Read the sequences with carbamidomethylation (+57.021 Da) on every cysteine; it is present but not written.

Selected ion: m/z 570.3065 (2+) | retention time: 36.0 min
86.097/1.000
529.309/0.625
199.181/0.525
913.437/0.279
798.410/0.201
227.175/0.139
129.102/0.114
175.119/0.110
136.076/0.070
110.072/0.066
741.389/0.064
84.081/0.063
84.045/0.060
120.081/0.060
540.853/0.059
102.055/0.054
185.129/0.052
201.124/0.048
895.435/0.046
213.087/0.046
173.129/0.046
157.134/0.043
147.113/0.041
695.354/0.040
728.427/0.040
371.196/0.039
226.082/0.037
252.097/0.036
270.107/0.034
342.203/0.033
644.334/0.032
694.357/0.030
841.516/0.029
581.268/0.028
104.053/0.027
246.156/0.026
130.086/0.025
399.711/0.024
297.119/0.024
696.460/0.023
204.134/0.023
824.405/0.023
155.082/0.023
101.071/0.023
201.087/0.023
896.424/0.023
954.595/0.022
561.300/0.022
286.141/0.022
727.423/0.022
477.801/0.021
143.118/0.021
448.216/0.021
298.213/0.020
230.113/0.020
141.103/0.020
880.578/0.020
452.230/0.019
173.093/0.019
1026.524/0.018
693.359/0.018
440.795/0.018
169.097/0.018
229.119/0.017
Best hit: LLDGPDPSVAR (0.99)
Formula: C49H82N14O17
Error: +0.2 ppm
Cleavages seen: 8 of 10
Protein's organism: Myxococcus xanthus
Order not shown by the fragments: P7-V9
Peak labels:
  86.097 imm L/I
  155.082 internal GP
  175.119 y1
  199.181 a2
  201.124 internal LD-28
  213.087 internal PD
  227.175 b2
  229.119 internal LD
  246.156 y2
  270.107 internal DGP
  286.141 internal LDG
  342.203 b3
  371.196 y7^2
  399.711 y8^2
  448.216 y9-18^2
  529.309 y5
  561.300 prec-18^2
  644.334 y6
  741.389 y7
  798.410 y8
  895.435 y9-18
  913.437 y9
  1026.524 y10

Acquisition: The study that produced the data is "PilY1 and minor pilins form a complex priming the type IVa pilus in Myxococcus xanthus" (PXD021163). Taxonomy: Myxococcus xanthus DK 1622. The sample: strain: DK1622 derivative. Digestion enzyme: trypsin. Mass spectrometer used: Q Exactive.